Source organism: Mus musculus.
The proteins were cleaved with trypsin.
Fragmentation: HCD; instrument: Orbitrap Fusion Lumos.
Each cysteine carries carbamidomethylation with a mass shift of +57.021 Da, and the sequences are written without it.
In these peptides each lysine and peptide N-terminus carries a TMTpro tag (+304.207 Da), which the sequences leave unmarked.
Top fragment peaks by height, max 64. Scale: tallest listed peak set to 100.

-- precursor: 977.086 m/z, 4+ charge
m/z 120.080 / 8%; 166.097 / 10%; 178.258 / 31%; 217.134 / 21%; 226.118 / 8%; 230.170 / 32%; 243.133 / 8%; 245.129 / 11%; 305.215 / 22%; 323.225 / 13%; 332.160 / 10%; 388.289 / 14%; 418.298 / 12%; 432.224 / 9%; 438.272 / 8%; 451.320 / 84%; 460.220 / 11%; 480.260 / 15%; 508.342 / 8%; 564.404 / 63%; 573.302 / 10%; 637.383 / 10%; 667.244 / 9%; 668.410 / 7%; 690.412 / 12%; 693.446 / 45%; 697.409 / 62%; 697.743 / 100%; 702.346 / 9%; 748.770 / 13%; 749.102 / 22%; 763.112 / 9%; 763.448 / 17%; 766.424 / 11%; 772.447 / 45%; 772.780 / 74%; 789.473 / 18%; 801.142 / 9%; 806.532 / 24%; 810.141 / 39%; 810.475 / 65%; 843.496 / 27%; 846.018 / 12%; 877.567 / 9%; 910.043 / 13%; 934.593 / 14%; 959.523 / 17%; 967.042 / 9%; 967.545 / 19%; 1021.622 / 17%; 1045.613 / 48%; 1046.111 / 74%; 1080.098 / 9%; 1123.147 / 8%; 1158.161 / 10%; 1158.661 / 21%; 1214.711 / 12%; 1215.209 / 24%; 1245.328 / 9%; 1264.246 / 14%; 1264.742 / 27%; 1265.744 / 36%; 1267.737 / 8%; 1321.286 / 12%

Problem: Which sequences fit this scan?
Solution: IKEWVDKYDPGALVIPFSGALELK (confidence 0.90)

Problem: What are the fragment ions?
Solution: {"120.080": "imm. F", "226.118": "int. PGA", "305.215": "whole tag", "332.160": "int. PFS", "418.298": "b1", "438.272": "int. PGALV", "451.320": "y1", "460.220": "int. PFSGA", "564.404": "y2", "573.302": "int. PFSGAL", "690.412": "b6²⁺", "693.446": "y3", "697.409": "b9³⁺", "697.743": "b9³⁺ isotope", "748.770": "b11³⁺", "749.102": "b11³⁺ isotope", "772.447": "b12³⁺", "772.780": "b12³⁺ isotope", "806.532": "y4", "810.141": "b13³⁺", "810.475": "b13³⁺ isotope", "877.567": "y5", "934.593": "y6", "1021.622": "y7", "1045.613": "b9²⁺", "1046.111": "b9²⁺ isotope", "1158.161": "b12²⁺", "1158.661": "b12²⁺ isotope", "1214.711": "b13²⁺", "1215.209": "b13²⁺ isotope", "1264.246": "b14²⁺", "1264.742": "b14²⁺ isotope", "1265.744": "y9"}

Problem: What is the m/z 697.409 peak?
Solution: m/z 697.409 represents b9³⁺, namely the first 9 residues (IKEWVDKYD), charge 3+.